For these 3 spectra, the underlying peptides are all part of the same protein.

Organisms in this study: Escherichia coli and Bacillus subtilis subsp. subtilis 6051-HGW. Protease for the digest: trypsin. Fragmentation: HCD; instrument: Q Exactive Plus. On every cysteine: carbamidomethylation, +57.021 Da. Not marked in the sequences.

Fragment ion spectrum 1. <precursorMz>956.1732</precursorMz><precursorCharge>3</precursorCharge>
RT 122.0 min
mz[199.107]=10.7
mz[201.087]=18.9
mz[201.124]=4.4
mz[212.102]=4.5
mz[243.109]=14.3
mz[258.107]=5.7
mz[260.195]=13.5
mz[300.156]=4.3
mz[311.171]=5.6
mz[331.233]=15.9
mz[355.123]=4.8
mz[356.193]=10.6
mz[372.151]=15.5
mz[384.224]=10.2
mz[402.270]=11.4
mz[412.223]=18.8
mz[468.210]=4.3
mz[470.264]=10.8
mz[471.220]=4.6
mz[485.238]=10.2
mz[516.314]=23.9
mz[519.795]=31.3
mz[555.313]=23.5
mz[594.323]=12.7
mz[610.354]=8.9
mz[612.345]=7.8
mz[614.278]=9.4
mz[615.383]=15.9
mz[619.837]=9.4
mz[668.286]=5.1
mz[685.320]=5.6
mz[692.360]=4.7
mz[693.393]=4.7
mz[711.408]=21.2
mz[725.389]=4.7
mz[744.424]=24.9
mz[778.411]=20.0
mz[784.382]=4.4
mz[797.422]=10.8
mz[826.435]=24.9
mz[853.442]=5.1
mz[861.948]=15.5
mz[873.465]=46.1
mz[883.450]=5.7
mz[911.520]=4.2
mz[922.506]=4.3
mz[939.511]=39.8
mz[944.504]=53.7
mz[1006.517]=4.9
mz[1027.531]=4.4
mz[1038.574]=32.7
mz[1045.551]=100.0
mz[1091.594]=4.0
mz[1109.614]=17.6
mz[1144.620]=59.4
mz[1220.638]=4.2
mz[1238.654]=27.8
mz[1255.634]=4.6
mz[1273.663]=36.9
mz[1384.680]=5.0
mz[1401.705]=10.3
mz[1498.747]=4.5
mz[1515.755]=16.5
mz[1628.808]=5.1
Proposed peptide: TPNVSLVDLVAELNQEVTAEEVNAALK, confident
Ions assigned:
- 199.107: b2
- 201.087: int. AE
- 201.124: int. SL
- 212.102: int. PN
- 243.109: int. NQ
- 258.107: int. QE
- 260.195: y2
- 300.156: int. VAE
- 311.171: int. PNV
- 331.233: y3
- 356.193: int. LNQ
- 372.151: int. NQE
- 384.224: a4
- 402.270: y4
- 412.223: b4
- 471.220: int. NQEV
- 485.238: int. ELNQ
- 516.314: y5
- 594.323: b6-H2O
- 610.354: int. PNVSLV
- 615.383: y6
- 692.360: y13-H2O++
- 693.393: b7-H2O
- 711.408: b7
- 744.424: y7
- 826.435: b8
- 873.465: y8
- 911.520: a9
- 939.511: b9
- 944.504: y9
- 1027.531: y10-H2O
- 1038.574: b10
- 1045.551: y10
- 1091.594: b11-H2O
- 1109.614: b11
- 1144.620: y11
- 1220.638: b12-H2O
- 1238.654: b12
- 1255.634: y12-H2O
- 1273.663: y12
- 1384.680: y13-NH3
- 1401.705: y13
- 1498.747: y14-NH3
- 1515.755: y14

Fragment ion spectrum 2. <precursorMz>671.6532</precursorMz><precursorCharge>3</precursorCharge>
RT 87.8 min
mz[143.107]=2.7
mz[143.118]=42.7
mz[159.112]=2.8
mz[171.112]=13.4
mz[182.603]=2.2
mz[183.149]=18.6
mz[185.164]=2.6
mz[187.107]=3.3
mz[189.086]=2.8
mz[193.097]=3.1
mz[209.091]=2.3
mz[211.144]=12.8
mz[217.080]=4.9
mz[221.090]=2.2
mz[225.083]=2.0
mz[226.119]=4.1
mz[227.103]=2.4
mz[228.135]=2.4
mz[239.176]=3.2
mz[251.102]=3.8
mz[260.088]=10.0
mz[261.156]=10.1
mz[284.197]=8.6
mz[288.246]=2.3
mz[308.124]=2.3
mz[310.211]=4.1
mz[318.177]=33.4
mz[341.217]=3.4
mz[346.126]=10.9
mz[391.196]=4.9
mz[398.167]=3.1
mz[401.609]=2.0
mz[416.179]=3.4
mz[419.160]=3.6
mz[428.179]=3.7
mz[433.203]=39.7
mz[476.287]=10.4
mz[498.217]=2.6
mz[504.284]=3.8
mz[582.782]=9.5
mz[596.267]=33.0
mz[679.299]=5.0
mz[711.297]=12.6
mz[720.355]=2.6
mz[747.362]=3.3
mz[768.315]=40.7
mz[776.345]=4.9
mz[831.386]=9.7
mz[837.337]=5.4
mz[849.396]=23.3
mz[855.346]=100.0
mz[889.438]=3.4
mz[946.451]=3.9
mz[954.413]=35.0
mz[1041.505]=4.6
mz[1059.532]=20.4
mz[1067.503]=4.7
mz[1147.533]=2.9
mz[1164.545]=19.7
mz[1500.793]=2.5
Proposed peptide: GILGYSEEPLVSGDYN[Deamidated]GNK, confident
Ions assigned:
- 143.118: a2
- 159.112: int. VS-CO
- 171.112: b2
- 183.149: int. PL-CO
- 187.107: int. VS
- 189.086: int. SE-CO
- 193.097: int. GY-CO
- 209.091: int. EP-H2O
- 211.144: int. PL
- 217.080: int. SE
- 221.090: int. GY
- 227.103: int. EP
- 251.102: int. YS
- 260.088: int. SGD
- 261.156: y2
- 284.197: b3
- 308.124: int. GYS
- 310.211: int. PLV
- 318.177: y3
- 341.217: b4
- 346.126: int. SEE
- 416.179: y4-NH3
- 428.179: y8++
- 433.203: y4
- 476.287: a5
- 504.284: b5
- 582.782: y11++
- 596.267: y5
- 711.297: y6
- 720.355: b7
- 768.315: y7
- 831.386: b8-H2O
- 837.337: y8-H2O
- 849.396: b8
- 855.346: y8
- 946.451: b9
- 954.413: y9
- 1059.532: b10
- 1067.503: y10
- 1147.533: y11-NH3
- 1164.545: y11

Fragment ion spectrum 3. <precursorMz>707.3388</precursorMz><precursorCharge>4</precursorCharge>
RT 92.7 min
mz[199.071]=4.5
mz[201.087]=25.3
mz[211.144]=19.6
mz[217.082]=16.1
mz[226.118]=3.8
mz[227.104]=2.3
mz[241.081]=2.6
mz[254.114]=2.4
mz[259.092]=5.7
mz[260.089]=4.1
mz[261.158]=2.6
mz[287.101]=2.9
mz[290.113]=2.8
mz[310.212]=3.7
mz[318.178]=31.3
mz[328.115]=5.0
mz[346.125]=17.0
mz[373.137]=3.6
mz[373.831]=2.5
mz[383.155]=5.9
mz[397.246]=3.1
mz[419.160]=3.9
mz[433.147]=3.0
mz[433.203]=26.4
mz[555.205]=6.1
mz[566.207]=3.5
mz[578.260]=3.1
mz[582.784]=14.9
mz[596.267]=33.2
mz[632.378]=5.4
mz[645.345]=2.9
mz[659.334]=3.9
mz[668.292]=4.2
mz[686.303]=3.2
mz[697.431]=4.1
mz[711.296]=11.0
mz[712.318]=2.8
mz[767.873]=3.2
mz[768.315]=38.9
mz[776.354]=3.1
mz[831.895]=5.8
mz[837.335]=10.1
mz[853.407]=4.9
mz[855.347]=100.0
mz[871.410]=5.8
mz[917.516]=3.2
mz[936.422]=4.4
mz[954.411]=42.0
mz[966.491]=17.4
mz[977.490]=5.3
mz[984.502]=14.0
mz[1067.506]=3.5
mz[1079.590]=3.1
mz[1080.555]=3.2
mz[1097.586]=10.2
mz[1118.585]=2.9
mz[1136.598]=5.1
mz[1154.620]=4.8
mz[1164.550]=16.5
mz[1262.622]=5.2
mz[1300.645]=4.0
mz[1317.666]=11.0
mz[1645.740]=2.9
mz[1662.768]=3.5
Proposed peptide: EAAEGDLKGILGYSEEPLVSGDYN[Deamidated]GNK, confident
Ions assigned:
- 199.071: int. SE-H2O
- 201.087: b2
- 211.144: int. PL
- 217.082: int. SE
- 227.104: int. EP
- 241.081: int. EE-H2O
- 254.114: b3-H2O
- 259.092: int. EE
- 260.089: int. SGD
- 261.158: y2
- 287.101: int. N[Deamidated]GN
- 310.212: int. PLV
- 318.178: y3
- 328.115: int. SEE-H2O
- 346.125: int. SEE
- 373.137: int. AEGD
- 383.155: b4-H2O
- 397.246: int. PLVS
- 433.203: y4
- 555.205: b6-H2O
- 582.784: y11++
- 596.267: y5
- 659.334: b13++
- 668.292: b7-H2O
- 686.303: b7
- 711.296: y6
- 768.315: y7
- 831.895: b16++
- 837.335: y8-H2O
- 853.407: b9-H2O
- 855.347: y8
- 871.410: b9
- 936.422: y9-H2O
- 954.411: y9
- 966.491: b10-H2O
- 977.490: b19-H2O++
- 984.502: b10
- 1067.506: y10
- 1079.590: b11-H2O
- 1080.555: b11-NH3
- 1097.586: b11
- 1136.598: b12-H2O
- 1154.620: b12
- 1164.550: y11
- 1300.645: b13-NH3
- 1317.666: b13
- 1645.740: b16-NH3
- 1662.768: b16

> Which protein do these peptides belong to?
Glyceraldehyde-3-phosphate dehydrogenase 1 (gapA, P09124, Bacillus subtilis).

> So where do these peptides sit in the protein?
TPNVSLVDLVAELNQEVTAEEVNAALK (236-262), EAAEGDLKGILGYSEEPLVSGDYNGNK (263-289), GILGYSEEPLVSGDYNGNK (271-289).

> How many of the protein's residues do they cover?
Of the 335 residues in the protein, the peptides cover 54, or 16%.